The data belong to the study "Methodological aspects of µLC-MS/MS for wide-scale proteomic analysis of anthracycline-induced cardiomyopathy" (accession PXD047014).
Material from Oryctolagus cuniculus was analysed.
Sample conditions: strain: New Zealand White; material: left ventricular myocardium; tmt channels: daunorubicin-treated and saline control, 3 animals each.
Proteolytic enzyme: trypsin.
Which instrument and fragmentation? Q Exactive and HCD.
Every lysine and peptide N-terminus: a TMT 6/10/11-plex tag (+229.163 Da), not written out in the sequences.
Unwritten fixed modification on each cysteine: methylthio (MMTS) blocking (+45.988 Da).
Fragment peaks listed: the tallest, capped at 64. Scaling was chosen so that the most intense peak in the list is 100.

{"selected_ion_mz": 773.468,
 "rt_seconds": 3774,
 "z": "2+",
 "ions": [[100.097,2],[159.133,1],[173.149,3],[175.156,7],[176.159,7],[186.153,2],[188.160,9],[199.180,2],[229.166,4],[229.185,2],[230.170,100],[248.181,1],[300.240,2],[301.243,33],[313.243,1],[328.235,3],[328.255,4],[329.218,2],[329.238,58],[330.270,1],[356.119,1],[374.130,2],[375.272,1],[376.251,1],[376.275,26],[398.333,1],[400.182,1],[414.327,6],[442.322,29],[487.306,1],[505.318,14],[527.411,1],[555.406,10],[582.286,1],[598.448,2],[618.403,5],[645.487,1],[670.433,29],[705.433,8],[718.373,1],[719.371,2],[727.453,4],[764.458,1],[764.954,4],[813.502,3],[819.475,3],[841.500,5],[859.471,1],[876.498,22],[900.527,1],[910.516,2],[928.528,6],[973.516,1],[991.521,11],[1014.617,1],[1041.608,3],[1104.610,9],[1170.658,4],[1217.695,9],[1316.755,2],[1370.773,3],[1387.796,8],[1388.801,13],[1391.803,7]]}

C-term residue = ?
K = lysine.

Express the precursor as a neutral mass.
Subtract 1.00728 from the m/z and multiply the result by 2: 1544.921 Da.

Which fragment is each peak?
- 376.275: y1 +K
- 505.318: y2 +E
- 618.403: y3 +L
- 705.433: y4 +S
- 819.475: y5 +N
- 876.498: y6 +G
- 991.521: y7 +D
- 1104.610: y8 +L
- 1217.695: y9 +I
- 329.238: b1 +V
- 442.322: b2 +I
- 555.406: b3 +L
- 670.433: b4 +D
- 727.453: b5 +G
- 841.500: b6 +N
- 928.528: b7 +S
- 1041.608: b8 +L
- 1170.658: b9 +E
- 487.306: y2-H2O
- 859.471: y6-NH3
- 973.516: y7-H2O
- 910.516: b7-H2O
- 301.243: a1
- 414.327: a2
- 527.411: a3
- 813.502: a6
- 764.458: precursor-H2O++
- 764.954: precursor-NH3++
- 374.130: int. DGNS
- 400.182: int. LDGN
- 230.170: tag ion

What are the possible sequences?
VILDGNSLEK
Confidence: high
Other contenders: none

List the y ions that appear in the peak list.
y1, y2, y3, y4, y5, y6, y7, y8 and y9.